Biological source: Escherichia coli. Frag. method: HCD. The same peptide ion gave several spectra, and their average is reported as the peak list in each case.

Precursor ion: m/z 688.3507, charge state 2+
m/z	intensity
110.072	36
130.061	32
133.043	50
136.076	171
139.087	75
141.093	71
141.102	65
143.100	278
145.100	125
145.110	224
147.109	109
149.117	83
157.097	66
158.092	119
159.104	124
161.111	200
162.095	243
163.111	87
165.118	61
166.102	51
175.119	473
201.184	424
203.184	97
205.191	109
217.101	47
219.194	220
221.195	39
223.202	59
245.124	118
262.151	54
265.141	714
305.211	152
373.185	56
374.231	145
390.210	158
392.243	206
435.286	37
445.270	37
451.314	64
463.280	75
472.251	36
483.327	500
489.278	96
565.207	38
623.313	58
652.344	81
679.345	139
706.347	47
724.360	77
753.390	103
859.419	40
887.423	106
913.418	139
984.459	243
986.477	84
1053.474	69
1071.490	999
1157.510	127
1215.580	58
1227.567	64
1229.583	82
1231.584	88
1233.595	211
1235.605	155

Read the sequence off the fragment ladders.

Charge 2+ and m/z 688.3507 put the neutral mass of the precursor at 1374.687 Da.

y series (read from the C-terminus; start 19.018, water plus a proton):
y1 175.119: +156.101 = R
y2 262.151: +87.032 = S
y? 390.210: +128.059 = maybe Q, or A + G; order not shown
y? 489.278: +99.068 = V
y? 652.344: +163.066 = Y
y? 753.390: +101.046 = T
y? 913.418: +160.028 = maybe C + G; order not shown
y? 984.459: +71.041 = A
Last y ion to MH+: 391.24 = S with the terminal +304.21

b ladder as read from the N-terminus, with a proton (1.007) as the base:
b1 392.243: +391.236 = S with the terminal +304.21
b2 463.280: +71.037 = A
b? 623.313: +160.033 = maybe C + G; order not shown
b? 724.360: +101.047 = T
b? 887.423: +163.063 = Y

Result: [iTRAQ8plex]-SA<gap 160.033>TYV<gap 128.059>SR, incomplete where a mass is shown.

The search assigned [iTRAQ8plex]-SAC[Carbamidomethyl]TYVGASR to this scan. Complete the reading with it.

160.033 Da is C[Carbamidomethyl], whose residues add up to 160.031.
128.059 Da is GA, whose residues add up to 128.059.
Peptide mass: 1374.687 Da (calculated).

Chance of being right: 0.99
Peak labels: 133.043 [Imm-C(cam)], 136.076 [Imm-Y], 158.092 [y1-NH3], 175.119 [y1], 245.124 [y2-NH3], 262.151 [y2], 305.211 [cleaved tag], 373.185 [y4-NH3], 390.210 [y4], 392.243 [b1], 435.286 [a2], 445.270 [b2-H2O], 463.280 [b2], 472.251 [y5-NH3], 489.278 [y5], 623.313 [b3], 652.344 [y6], 679.345 [precursor-H2O++], 706.347 [b4-H2O], 724.360 [b4], 753.390 [y7], 859.419 [a5], 887.423 [b5], 913.418 [y8], 984.459 [y9]